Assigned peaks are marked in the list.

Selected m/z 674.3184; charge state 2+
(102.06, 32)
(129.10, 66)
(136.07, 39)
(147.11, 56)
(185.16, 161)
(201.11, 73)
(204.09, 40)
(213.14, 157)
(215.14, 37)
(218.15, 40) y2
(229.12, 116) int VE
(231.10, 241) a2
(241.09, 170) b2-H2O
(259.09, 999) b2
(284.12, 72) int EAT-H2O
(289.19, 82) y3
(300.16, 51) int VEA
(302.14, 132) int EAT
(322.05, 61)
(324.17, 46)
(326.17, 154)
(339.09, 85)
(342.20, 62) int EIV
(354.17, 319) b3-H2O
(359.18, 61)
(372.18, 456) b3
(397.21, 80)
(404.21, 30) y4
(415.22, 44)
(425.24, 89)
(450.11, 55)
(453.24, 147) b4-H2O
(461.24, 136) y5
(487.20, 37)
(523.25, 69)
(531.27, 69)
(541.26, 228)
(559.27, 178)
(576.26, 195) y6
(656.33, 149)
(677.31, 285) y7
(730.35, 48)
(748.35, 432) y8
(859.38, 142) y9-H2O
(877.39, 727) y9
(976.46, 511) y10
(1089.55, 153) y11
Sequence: EEIVEATN[Deamidated]GDAAK
Est. probability: 0.99
Mods: deamidation on N8
Formula: C55H90N14O25
Monoisotopic mass: 1346.6202 Da
Error: +1.6 ppm
Cleavages seen: 10 of 12
Residues the ladder does not order: A12-K13

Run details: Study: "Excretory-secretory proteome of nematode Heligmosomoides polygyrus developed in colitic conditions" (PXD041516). The sample is from Heligmosomoides polygyrus bakeri. Experimental condition: material: excretory-secretory products; time: L4 stage (6 days post infection). Protease: trypsin. Source instrument: LTQ Orbitrap Elite.